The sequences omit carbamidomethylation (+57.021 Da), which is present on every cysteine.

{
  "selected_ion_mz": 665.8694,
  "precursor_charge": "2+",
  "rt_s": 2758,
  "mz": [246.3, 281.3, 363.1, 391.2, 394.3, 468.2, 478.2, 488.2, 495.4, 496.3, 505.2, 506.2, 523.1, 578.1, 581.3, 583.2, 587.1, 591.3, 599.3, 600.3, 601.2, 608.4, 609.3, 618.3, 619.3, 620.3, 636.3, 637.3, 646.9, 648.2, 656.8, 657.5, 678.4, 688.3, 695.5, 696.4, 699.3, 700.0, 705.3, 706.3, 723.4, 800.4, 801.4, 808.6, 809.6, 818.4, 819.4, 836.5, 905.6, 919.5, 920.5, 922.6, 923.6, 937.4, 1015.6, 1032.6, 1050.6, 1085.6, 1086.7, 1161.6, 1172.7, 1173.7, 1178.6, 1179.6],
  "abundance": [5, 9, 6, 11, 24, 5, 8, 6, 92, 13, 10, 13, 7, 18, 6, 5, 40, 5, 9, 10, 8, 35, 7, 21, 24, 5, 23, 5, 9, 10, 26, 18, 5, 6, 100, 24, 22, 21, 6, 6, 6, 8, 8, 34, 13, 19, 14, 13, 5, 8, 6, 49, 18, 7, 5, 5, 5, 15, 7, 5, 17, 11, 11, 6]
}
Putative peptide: SASYNLSLTLQK(+6)
Posterior probability: 99%
Runners-up: none
Mods: a heavy SILAC label on K12; Molecular formula: C52[13C]6H97N15O20; Share of listed intensity explained: 78%; Bonds covered: 10 of 11; From protein: LIM domain-binding protein 3 (Ldb3, Q9JKS4); Residues: 71-82; Observed mass: 1329.724 Da; Order taken from the database: S1-A2
Fragment annotation:
y2 281.3
b4-H2O 391.2
y3 394.3
y4 495.4
y4 M+1 496.3
b5-H2O 505.2
b5-NH3 506.2
b5 523.1
y10^2 587.1
y5-NH3 591.3
y5 608.4
y5 M+1 609.3
b6-H2O 618.3
b6-NH3 619.3
b6-NH3 M+1 620.3
b6 636.3
b6 M+1 637.3
p-H2O^2 656.8
y6-NH3 678.4
y6 695.5
y6 M+1 696.4
b7-H2O 705.3
b7 723.4
y7 808.6
y7 M+1 809.6
b8-H2O 818.4
b8 836.5
y8-NH3 905.6
b9-H2O 919.5
y8 922.6
y8 M+1 923.6
b9 937.4
b10-H2O 1032.6
b10 1050.6
y9 1085.6
y9 M+1 1086.7
b11-NH3 1161.6
y10 1172.7
y10 M+1 1173.7
b11 1178.6
b11 M+1 1179.6

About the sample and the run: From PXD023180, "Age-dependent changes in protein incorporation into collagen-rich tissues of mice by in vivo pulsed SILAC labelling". Source species: Mus musculus. Sample conditions: treatment: pulsed SILAC heavy lysine diet. The proteins underwent trypsin digestion. Method used for fragmentation: CID. Fragment masses are of low resolution, good to about 0.5 m/z.